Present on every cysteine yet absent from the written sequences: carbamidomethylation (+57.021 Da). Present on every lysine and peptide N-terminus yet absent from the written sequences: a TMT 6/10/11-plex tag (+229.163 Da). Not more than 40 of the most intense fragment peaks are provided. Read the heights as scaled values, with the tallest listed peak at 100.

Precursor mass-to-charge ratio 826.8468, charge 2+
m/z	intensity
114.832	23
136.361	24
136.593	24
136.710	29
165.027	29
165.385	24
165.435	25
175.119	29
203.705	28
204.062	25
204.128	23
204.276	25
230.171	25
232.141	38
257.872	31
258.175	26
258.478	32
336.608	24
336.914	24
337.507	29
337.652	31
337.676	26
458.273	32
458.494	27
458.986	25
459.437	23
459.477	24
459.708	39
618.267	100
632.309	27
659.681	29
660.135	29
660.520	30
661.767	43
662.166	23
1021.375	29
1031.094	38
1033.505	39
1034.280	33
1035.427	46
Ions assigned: 175.119 [y(1)]; 232.141 [y(2)]; 618.267 [y(5)]; 1021.375 [y(9)]; 632.309 [b(4)]; 1035.427 [b(8)]; 230.171 [cleaved tag]
Top candidate: TGEDCGADCPEGR, fairly high
Molecular formula: C60[13C]4H102N19[15N]O27S2 | Intensity explained: 24% | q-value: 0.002 | Source protein: Multiple epidermal growth factor-like domains protein 6 (Megf6, Q80V70) | Residues: 767-779

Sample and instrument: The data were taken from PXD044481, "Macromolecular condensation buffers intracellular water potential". The sample was taken from Mus musculus. Sample conditions: material: primary lung fibroblasts; tmt channels: control, hypoosmotic, hyperosmotic, low temperature, high temperature (duplicates) mixed in one run. For digestion, trypsin was used. Run on Q Exactive, fragmented with HCD.